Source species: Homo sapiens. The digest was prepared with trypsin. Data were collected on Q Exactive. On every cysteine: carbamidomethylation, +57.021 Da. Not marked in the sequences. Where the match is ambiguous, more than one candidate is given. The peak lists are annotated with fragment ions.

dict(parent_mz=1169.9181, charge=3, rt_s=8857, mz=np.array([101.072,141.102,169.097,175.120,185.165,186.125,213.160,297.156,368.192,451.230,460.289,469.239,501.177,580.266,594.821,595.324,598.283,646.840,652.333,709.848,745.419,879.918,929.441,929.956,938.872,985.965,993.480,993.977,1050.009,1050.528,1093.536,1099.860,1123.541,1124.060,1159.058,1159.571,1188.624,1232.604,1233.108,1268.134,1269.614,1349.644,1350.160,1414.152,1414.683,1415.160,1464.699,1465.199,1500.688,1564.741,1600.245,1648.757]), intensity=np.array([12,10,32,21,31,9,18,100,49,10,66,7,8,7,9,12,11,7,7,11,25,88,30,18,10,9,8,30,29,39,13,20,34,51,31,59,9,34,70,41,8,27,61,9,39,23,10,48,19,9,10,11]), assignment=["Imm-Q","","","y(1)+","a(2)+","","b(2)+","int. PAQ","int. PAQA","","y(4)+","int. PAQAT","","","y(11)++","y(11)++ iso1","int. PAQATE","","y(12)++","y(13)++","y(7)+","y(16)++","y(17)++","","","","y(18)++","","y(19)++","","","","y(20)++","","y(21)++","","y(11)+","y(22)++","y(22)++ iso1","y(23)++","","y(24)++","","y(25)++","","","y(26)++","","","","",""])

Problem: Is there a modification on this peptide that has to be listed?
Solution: No.

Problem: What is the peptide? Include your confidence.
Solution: VLPAQATEYAFAFIQVPQDDDARTDAVDSVVR (high, 99%)